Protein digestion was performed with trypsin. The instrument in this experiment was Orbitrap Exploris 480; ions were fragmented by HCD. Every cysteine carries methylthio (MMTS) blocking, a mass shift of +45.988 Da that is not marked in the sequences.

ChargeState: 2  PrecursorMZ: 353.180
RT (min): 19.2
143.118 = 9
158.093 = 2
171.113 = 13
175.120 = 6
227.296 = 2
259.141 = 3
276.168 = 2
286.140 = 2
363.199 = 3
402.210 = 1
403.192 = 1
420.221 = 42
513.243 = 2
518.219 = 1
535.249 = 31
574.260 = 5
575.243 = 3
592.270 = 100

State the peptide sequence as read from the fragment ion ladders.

Converting the precursor at m/z 353.180 (2+) to neutral mass gives 704.345 Da.

y ladder (C-terminus first), start = water + proton (19.018):
y1 175.120: +156.102 = R
y2 276.168: +101.048 = T
y3 363.199: +87.031 = S
y4 420.221: +57.022 = G
y5 535.249: +115.028 = D
y6 592.270: +57.021 = G
Last y ion to whole peptide (MH+): 113.08 = L/I

b ions, from the N-terminus, starting at a proton (1.007):
b2 171.113: +170.106 = tentatively A + V, or G + L/I, order unknown
b3 286.140: +115.027 = D

The peptide in the match is LGDGSTR, at 704.345 Da by calculation. The steps do not tell L from I, so the letters chosen there are not shown by the ladders.

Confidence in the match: very high, 99%
Matched peaks: a(2) = 143.118, y(1)-17 = 158.093, b(2) = 171.113, y(1) = 175.120, y(2)-17 = 259.141, y(2) = 276.168, b(3) = 286.140, y(3) = 363.199, y(4)-18 = 402.210, y(4)-17 = 403.192, y(4) = 420.221, y(5)-17 = 518.219, y(5) = 535.249, y(6)-18 = 574.260, y(6)-17 = 575.243, y(6) = 592.270